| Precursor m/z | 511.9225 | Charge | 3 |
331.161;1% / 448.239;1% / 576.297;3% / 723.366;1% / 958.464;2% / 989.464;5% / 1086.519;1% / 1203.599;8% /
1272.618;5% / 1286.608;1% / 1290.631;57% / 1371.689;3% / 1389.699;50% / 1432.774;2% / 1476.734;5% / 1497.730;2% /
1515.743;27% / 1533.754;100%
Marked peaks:
- precursor, 1533.754
- y10, 1290.631
- y11, 1389.699
- y9, 1203.599
- y10-H2O, 1272.618
- y12, 1476.734
- y8, 989.464
- y11-H2O, 1371.689
- y5, 576.297
- b8, 958.464
- b11, 1286.608
- y4, 448.239
- b9, 1086.519
- b4, 331.161
- y6, 723.366
Suggested sequence: GSVSK[hydroxyisobutyryl]HEFQAETK (strong, 90%)
Formula: C66H104N18O24; Mass error: -0.9 ppm; Explained intensity: 89%; Bond coverage: 9 of 12; Protein match: Heat shock protein 75 kDa, mitochondrial (Trap1, Q9CQN1); Position in protein: 85-97; Protein's organism: Mus musculus; Residues whose order the peaks leave open: H6-E7, A10-E11, T12-K13

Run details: The origin of the sample is Mus musculus. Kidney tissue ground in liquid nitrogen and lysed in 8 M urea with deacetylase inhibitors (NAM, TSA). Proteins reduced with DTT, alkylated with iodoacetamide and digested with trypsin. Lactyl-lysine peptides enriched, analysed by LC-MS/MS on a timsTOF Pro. Conditions of this sample: material: kidney. enzyme=trypsin. Mass spectrometer used: timsTOF Pro. These are deconvoluted peaks, so an ion of higher charge, the precursor included, can appear at its 1+ m/z.